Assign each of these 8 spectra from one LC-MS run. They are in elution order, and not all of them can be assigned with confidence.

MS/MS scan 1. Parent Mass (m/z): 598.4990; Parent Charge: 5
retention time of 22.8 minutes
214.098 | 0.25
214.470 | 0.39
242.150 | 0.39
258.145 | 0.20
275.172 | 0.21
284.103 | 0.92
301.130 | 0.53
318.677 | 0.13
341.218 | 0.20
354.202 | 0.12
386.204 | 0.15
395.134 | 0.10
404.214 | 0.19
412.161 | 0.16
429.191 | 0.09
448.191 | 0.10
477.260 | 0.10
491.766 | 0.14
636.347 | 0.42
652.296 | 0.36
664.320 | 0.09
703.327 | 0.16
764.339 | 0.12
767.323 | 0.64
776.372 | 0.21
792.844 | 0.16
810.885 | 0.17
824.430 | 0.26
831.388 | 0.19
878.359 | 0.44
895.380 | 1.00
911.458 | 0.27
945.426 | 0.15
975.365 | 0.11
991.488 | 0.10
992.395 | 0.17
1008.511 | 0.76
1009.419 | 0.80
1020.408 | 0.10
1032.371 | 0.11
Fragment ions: 242.150 b2, 318.677 y6++, 386.204 b4, 636.347 y6, 824.430 y8, 911.458 y9, 991.488 y10-NH3, 1008.511 y10
Leading candidate: LQSGETAKEEKHPASAQSTPSSTPHASPK (60%)
Further peaks fit a co-eluting peptide: WNQDTM[+15.9949]EQK/2 at m/z 598.26, with 275.172 y2, 301.130 b2, 404.214 y3, 429.191 b3, 652.296 y5, 767.323 y6, 895.380 y7

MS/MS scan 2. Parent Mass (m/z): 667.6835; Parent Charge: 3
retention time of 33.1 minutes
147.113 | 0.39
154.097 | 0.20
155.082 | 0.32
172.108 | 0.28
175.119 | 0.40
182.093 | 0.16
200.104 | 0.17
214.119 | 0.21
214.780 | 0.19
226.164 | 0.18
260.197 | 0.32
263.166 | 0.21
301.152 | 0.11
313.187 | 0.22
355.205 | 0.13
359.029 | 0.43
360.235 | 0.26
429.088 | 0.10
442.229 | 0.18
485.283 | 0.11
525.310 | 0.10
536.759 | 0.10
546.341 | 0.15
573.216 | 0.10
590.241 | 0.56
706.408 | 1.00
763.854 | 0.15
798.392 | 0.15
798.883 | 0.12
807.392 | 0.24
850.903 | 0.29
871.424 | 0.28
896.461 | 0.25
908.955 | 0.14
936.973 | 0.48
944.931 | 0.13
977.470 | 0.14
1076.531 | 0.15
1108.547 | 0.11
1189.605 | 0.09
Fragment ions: 147.113 y1, 172.108 int. AQ-CO, 200.104 int. AQ, 260.197 y2, 301.152 b3, 573.216 b6-NH3, 590.241 b6, 706.408 y13++, 798.392 b16-H2O++, 798.883 b16-NH3++, 807.392 b16++, 871.424 b17++, 936.973 y18++
Leading candidate: KGDSSDPAAQRANLTTQLK (90%)
PTMs: none
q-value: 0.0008
Protein match: Transcription termination factor 2 (Ttf2, Q5NC05)
Species: Mus musculus

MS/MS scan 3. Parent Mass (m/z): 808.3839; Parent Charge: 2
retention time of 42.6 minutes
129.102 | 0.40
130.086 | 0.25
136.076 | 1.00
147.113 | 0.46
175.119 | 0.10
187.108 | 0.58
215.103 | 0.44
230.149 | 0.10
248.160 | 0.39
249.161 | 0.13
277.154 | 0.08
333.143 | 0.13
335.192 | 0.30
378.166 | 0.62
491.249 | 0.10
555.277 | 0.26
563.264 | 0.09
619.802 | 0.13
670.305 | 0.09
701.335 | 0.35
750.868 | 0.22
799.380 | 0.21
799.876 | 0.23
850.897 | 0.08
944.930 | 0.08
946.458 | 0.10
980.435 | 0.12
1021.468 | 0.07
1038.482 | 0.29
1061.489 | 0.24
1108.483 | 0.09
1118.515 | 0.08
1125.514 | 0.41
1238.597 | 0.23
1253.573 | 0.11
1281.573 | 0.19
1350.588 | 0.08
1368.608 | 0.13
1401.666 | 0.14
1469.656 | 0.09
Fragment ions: 129.102 y1-H2O, 130.086 y1-NH3, 136.076 imm(Y), 147.113 y1, 187.108 a2, 215.103 b2, 230.149 y2-H2O, 248.160 y2, 249.161 int. YL-CO, 277.154 int. YL, 335.192 y3, 378.166 b3, 491.249 b4, 555.277 y5, 563.264 y10++, 619.802 y11++, 670.305 y6, 701.335 y12++, 750.868 y13++, 799.380 precursor-H2O++, 799.876 precursor-NH3++, 946.458 b8, 1021.468 y9-NH3, 1038.482 y9, 1061.489 b9, 1108.483 y10-NH3, 1118.515 b10, 1125.514 y10, 1238.597 y11, 1253.573 a11, 1281.573 b11, 1350.588 b12-H2O, 1368.608 b12, 1401.666 y12, 1469.656 b13
Leading candidate: DVYLSPRDDGYSTK (99%)
PTMs: none
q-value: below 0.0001

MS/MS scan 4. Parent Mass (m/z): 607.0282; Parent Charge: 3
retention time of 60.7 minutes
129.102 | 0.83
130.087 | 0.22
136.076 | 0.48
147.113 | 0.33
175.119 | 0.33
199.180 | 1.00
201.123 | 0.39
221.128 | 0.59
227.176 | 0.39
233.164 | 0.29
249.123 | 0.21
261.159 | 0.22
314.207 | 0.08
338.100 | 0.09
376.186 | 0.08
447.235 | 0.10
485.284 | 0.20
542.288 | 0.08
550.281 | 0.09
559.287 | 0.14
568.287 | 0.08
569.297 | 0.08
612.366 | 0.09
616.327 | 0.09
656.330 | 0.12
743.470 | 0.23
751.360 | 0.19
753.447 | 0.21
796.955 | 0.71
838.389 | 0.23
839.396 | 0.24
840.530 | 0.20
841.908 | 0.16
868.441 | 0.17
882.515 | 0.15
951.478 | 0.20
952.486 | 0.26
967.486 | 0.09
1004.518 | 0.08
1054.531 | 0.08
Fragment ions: 129.102 y1-H2O, 130.087 y1-NH3, 147.113 y1, 199.180 a2, 227.176 b2, 314.207 b3, 743.470 y7, 753.447 y14++, 796.955 y15++, 840.530 y8, 882.515 b8
Leading candidate: LLSPLRDSPPPTSLVVK (90%)
PTMs: none
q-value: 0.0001
Protein match: AF4/FMR2 family member 1 (Aff1, O88573)
Species: Mus musculus

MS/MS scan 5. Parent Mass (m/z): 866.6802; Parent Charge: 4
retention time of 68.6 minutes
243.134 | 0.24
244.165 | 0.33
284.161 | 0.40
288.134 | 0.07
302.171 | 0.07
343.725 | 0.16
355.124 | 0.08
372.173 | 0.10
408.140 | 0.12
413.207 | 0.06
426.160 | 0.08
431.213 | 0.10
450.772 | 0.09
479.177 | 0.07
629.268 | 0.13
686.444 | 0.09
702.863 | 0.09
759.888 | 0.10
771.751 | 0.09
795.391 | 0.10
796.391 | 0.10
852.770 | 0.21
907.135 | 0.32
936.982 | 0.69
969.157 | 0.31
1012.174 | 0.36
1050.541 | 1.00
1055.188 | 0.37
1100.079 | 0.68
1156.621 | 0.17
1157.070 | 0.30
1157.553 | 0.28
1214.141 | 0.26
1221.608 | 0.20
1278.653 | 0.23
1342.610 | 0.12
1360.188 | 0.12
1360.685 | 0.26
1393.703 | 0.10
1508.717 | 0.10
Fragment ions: 243.134 int. LE, 284.161 b3-H2O, 302.171 b3, 343.725 y5++, 408.140 int. YED, 413.207 b4-H2O, 431.213 b4, 450.772 y7++, 479.177 int. AYED, 686.444 y5, 702.863 y11++, 759.888 y12++, 852.770 y22+++, 907.135 y23+++, 936.982 y15++, 1050.541 y18++, 1100.079 y19++, 1156.621 y20++, 1214.141 y21++, 1278.653 y22++, 1360.188 y23++, 1360.685 y23++ isotope
Leading candidate: STLEENAYEDIVGGLPKENPYEDVDLKNRR (90%)
PTMs: none
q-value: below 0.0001
Protein match: DENN domain-containing protein 2B (Dennd2b, Q924W7)
Species: Mus musculus

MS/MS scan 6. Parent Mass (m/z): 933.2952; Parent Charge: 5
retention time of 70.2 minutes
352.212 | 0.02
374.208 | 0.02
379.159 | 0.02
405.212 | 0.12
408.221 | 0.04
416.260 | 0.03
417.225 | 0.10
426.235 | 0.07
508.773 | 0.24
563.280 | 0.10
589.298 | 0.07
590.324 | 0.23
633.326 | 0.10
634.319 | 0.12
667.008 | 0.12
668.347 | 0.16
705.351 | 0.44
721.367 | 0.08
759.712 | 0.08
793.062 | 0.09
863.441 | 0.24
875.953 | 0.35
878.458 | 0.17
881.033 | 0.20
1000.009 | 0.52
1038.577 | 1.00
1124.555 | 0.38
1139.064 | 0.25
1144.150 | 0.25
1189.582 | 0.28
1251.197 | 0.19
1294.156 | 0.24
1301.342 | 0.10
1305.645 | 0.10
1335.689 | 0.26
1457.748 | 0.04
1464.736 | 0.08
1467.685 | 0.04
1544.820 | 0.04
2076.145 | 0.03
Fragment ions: 374.208 int. LYP, 379.159 int. TNY, 405.212 b3, 408.221 y8-H2O++, 416.260 y4, 417.225 y8++, 426.235 int. PLTN, 563.280 y10++, 589.298 int. PLTNY, 590.324 y6, 633.326 y17+++, 634.319 b5, 667.008 y18+++, 668.347 y12++, 705.351 y7, 721.367 y19+++, 793.062 y21+++, 875.953 y16++, 1000.009 y18++, 1038.577 b17++, 1251.197 b21++, 1294.156 y23++, 1335.689 y12, 1464.736 y13, 2076.145 b17
Leading candidate: YIQQTKPLTLERTINLYPLTNYTFGTKEPLYEKDSSVAAR (90%)
PTMs: none
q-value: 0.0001
Protein match: Cleavage and polyadenylation specificity factor subunit 5 (Nudt21, Q9CQF3)
Species: Mus musculus

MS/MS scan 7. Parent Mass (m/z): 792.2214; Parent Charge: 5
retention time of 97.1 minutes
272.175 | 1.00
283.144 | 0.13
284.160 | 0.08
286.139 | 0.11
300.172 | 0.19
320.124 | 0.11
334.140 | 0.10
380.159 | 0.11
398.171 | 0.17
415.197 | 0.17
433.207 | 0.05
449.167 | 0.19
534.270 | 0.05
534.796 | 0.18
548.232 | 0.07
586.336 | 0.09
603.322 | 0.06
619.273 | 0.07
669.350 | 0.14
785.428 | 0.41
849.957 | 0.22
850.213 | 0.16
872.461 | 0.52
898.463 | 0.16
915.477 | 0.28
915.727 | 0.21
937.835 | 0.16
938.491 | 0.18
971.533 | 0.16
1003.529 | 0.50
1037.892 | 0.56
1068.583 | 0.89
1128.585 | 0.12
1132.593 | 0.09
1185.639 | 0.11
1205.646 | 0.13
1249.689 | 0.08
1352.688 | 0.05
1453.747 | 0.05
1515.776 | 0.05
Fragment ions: 272.175 a2, 284.160 int. PVS, 286.139 int. GEV, 300.172 b2, 320.124 int. DFG, 334.140 int. FGE, 415.197 b3, 433.207 int. LDFG, 449.167 int. DFGE, 534.796 y10++, 603.322 y11++, 669.350 y18+++, 785.428 y7, 872.461 y8, 898.463 y16++, 971.533 y9, 1003.529 y18++, 1068.583 y10, 1128.585 y20++, 1132.593 y31+++, 1205.646 y11, 1352.688 y12, 1453.747 y13
Leading candidate: WLDFGEVATQEALKLIHPIDNITFHPVSPVVNNSR (90%)
PTMs: none
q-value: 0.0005
Protein match: Abasic site processing protein HMCES (Hmces, Q8R1M0)
Species: Mus musculus

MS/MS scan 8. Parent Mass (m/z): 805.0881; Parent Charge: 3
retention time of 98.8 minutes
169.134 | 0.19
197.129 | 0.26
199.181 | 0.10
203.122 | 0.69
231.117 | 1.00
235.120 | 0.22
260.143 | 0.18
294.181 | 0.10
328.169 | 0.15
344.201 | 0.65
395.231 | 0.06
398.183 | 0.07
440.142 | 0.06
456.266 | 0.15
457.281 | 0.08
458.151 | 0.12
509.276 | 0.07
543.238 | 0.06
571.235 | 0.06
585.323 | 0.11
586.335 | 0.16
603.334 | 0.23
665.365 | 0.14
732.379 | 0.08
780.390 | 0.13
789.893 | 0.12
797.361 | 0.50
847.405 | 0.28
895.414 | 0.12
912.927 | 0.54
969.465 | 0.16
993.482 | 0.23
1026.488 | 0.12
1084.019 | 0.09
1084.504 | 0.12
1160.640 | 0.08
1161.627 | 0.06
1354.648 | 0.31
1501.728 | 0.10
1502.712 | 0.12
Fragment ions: 169.134 int. PV-CO, 197.129 int. PV, 203.122 a2, 231.117 b2, 235.120 int. PH, 260.143 int. MK, 294.181 int. PVP, 328.169 int. PVM, 344.201 b3, 398.183 int. PHY, 456.266 int. PVMK, 457.281 b4, 603.334 int. PVMKF, 797.361 y6, 993.482 y8, 1354.648 y11, 1501.728 y12
Leading candidate: MVLLPVMKFPTYPVPHYSFF (90%)
PTMs: none
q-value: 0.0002
Protein match: Spermatid perinuclear RNA-binding protein (Strbp, Q91WM1)
Species: Mus musculus

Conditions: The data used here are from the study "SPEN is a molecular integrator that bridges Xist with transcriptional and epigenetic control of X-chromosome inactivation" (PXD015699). Sample from Mus musculus. Conditions of this sample: material: nuclear extract; extract: GFP-trap immunoprecipitate. Peptides were produced with trypsin as the protease. MS2 spectra: HCD, acquired on Q Exactive HF-X.